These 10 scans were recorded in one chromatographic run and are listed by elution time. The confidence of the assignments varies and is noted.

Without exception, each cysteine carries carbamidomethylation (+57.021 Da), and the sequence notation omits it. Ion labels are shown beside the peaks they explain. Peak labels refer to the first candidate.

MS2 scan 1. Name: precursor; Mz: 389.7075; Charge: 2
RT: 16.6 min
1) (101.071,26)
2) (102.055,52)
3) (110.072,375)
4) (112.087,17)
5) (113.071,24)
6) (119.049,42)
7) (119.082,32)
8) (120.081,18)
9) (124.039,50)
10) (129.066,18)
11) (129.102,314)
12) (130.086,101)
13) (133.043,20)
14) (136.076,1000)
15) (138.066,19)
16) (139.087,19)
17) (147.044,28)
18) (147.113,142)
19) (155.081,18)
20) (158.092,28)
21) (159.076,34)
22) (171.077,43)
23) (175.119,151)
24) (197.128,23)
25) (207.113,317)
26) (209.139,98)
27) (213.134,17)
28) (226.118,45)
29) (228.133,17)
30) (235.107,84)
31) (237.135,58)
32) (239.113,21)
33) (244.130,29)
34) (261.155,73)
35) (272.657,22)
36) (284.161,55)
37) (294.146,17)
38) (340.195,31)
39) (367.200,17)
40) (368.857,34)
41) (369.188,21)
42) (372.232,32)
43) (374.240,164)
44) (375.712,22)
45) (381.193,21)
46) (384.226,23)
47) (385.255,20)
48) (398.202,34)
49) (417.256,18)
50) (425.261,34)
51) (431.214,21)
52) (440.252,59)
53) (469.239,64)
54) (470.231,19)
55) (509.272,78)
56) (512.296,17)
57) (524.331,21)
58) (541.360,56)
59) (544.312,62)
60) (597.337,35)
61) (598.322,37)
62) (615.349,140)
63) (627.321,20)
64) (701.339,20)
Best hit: no confident match

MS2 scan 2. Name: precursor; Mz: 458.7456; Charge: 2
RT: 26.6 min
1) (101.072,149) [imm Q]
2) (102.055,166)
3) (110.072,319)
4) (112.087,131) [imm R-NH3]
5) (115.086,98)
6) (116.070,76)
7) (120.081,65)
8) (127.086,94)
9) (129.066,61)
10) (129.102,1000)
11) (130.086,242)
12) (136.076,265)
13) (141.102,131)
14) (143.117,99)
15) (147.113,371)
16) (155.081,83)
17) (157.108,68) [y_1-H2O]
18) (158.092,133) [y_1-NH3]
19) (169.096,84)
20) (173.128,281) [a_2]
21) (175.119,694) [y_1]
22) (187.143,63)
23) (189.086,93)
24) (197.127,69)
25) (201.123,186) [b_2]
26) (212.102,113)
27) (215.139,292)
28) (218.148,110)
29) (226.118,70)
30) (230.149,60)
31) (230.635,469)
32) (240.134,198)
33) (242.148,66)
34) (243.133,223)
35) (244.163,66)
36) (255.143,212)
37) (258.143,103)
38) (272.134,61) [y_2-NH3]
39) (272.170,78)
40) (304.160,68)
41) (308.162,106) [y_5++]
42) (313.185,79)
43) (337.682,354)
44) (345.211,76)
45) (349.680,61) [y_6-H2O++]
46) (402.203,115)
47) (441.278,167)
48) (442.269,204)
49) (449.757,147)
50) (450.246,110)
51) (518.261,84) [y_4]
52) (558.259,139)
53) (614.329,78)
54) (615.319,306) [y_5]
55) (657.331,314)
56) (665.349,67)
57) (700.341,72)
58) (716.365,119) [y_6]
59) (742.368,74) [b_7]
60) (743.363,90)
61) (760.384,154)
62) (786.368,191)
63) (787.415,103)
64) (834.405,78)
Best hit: SLTPTQNR, 55%

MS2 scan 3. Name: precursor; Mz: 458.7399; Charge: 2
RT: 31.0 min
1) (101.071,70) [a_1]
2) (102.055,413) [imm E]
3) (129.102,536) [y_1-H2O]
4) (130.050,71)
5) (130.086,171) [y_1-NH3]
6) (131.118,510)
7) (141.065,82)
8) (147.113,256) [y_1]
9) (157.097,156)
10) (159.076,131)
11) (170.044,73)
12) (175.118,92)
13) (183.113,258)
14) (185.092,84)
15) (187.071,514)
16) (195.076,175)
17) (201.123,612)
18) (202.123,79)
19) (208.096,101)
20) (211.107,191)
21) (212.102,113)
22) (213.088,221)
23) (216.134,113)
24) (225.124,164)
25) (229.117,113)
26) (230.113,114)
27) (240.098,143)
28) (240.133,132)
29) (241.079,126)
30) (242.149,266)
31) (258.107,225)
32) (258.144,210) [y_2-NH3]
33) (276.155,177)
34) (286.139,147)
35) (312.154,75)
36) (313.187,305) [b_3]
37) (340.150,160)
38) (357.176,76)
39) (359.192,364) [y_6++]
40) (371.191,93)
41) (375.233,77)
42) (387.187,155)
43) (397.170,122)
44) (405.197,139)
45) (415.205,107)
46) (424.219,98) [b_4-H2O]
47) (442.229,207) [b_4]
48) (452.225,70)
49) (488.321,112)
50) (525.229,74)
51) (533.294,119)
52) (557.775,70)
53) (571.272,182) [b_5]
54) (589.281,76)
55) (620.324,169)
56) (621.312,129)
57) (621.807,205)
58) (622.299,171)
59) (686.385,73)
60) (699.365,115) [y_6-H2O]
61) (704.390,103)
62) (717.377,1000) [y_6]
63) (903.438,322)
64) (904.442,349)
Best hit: QALEEAQK, 60%

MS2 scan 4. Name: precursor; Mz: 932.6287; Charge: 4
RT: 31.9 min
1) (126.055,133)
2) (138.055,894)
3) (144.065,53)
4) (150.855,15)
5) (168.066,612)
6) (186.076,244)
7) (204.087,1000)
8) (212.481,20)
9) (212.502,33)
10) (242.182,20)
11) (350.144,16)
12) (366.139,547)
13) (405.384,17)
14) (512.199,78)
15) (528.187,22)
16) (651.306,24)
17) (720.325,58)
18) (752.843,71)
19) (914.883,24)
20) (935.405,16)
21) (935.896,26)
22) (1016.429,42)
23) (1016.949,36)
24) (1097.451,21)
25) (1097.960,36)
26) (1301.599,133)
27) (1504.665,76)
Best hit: no reliable match

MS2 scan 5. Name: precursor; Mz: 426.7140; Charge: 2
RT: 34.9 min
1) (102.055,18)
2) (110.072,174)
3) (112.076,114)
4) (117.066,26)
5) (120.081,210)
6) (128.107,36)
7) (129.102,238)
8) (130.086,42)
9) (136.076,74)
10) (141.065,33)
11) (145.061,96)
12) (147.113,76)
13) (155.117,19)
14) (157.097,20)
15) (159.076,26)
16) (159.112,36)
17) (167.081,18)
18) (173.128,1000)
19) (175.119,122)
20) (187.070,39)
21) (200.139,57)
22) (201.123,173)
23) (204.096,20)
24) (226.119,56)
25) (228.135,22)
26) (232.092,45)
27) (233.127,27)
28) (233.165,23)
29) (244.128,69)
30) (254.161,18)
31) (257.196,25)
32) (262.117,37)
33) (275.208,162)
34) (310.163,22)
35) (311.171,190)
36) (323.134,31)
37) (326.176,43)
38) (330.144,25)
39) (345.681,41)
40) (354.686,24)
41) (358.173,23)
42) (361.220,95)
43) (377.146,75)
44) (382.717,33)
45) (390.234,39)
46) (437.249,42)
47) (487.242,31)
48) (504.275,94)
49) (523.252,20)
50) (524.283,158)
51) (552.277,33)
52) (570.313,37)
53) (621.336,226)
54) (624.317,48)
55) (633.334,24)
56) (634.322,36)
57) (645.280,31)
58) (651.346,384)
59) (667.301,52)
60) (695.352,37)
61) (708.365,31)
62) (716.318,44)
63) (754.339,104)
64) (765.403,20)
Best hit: not identified

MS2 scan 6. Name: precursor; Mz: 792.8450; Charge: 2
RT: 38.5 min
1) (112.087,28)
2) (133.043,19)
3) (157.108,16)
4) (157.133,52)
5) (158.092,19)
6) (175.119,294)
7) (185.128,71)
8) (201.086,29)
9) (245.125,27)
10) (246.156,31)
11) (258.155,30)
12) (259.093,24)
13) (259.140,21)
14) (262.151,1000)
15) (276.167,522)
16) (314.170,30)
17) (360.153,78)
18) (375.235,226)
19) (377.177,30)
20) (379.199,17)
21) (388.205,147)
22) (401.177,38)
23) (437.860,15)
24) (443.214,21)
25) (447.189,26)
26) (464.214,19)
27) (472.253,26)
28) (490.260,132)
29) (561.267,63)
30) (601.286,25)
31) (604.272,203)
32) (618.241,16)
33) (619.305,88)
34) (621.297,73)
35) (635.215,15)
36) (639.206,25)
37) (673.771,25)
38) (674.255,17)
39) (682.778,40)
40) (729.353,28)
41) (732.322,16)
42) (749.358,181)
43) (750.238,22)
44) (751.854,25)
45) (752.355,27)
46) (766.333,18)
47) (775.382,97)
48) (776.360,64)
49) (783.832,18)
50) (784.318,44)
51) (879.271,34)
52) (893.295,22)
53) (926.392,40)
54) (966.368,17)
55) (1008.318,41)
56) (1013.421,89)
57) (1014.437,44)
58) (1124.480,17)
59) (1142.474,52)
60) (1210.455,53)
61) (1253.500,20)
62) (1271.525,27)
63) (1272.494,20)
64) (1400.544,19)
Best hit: unknown

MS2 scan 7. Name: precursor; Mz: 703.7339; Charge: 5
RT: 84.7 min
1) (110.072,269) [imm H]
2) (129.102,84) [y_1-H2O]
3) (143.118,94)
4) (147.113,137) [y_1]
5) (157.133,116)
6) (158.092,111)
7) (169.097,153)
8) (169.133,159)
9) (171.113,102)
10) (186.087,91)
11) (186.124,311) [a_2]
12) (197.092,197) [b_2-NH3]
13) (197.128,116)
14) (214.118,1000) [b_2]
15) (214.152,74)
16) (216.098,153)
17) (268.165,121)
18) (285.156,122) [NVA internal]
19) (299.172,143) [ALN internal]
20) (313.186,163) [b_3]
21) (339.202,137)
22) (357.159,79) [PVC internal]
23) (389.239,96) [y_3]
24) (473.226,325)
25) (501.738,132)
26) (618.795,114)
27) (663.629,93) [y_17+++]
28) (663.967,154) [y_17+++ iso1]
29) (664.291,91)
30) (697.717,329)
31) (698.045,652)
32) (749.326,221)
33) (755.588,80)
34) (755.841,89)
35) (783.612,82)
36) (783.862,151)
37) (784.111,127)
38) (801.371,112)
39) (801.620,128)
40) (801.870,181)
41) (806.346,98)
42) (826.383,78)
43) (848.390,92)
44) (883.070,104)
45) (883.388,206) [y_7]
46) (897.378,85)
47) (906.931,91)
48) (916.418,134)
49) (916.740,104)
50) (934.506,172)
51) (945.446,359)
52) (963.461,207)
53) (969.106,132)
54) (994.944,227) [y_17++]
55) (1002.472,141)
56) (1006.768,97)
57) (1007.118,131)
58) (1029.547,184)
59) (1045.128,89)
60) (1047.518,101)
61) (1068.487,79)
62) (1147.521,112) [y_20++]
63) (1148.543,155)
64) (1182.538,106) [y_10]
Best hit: VNVALNSAVSHEPAHPVCPESHGEIMM[+15.9949]TDLEK, 50% / VNVALNSAVSHEPAHPVCPESHGEIM[+15.9949]MTDLEK, 40%
The fragments leave the site open.

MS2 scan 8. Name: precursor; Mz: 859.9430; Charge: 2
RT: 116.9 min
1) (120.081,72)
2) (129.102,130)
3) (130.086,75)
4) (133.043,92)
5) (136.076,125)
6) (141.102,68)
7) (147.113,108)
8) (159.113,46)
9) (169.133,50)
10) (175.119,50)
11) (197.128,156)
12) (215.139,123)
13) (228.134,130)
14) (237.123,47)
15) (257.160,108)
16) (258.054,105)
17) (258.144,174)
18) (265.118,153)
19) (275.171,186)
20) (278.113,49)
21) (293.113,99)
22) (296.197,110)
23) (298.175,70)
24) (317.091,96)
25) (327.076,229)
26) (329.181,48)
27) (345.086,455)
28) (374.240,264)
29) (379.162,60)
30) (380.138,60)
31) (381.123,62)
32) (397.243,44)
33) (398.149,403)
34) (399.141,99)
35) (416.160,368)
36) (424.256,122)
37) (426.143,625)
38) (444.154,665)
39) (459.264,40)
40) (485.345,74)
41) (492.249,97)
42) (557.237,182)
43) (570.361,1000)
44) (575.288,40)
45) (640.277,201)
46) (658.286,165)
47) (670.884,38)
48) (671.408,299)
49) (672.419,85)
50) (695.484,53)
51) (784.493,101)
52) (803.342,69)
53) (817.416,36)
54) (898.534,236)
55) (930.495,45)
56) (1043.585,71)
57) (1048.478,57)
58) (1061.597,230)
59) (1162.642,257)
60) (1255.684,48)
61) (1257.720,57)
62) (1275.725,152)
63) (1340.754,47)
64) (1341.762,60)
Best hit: no peptide assigned

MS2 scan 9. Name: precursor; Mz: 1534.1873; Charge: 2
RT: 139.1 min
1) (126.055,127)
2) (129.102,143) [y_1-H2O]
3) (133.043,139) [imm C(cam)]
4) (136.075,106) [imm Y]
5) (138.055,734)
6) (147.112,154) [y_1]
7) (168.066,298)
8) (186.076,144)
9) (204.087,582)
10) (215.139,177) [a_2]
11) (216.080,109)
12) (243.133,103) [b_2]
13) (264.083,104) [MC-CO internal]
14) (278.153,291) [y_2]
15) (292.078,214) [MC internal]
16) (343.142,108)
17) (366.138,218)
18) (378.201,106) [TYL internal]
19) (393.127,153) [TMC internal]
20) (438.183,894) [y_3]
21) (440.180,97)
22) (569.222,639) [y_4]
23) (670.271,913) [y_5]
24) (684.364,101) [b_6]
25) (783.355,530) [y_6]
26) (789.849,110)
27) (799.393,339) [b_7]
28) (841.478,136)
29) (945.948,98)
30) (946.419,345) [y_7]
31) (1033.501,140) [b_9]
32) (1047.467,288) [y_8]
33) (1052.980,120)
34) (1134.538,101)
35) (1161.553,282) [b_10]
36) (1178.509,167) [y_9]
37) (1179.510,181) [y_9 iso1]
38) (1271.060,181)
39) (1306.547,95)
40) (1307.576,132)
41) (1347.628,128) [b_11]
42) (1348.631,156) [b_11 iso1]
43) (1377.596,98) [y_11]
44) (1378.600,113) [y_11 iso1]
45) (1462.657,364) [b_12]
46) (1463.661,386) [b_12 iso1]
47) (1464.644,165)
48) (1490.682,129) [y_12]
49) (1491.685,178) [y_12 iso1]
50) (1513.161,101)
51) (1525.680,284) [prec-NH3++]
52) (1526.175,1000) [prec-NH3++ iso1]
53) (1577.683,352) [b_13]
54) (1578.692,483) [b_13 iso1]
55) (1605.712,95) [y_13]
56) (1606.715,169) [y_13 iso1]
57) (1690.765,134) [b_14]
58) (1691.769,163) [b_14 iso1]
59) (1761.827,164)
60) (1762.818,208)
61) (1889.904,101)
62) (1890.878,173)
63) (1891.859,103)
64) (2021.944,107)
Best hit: EILGDRDSFQWDDLAQMTYLTMCMK, 98%
Monoisotopic mass: 3066.3595 Da | Precursor mass error: +0.2 ppm | Intensity explained: 70%

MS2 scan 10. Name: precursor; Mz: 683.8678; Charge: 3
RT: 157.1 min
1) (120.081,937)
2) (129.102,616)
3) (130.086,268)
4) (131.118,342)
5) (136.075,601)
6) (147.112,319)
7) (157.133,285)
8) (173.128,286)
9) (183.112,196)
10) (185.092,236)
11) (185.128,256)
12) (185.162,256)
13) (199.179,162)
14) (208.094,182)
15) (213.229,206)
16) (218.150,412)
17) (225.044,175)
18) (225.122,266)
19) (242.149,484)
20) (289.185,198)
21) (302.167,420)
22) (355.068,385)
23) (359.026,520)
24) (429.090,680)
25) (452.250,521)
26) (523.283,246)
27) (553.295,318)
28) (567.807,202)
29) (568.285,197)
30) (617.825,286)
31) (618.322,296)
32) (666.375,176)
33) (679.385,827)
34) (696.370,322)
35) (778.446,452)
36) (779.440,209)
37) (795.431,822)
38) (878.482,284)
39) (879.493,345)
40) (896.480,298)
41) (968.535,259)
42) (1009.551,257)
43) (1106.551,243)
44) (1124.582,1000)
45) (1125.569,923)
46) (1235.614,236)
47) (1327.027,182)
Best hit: unknown

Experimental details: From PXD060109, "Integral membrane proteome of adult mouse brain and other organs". Organism: Mus musculus. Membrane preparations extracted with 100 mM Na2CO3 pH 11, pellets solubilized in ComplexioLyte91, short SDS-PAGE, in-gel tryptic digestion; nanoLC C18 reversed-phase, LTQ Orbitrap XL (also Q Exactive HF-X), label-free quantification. The sample: genotype: wild type; material: kidney; extract: integral membrane fraction (carbonate-extracted); time: adult. Protein cleavage by trypsin.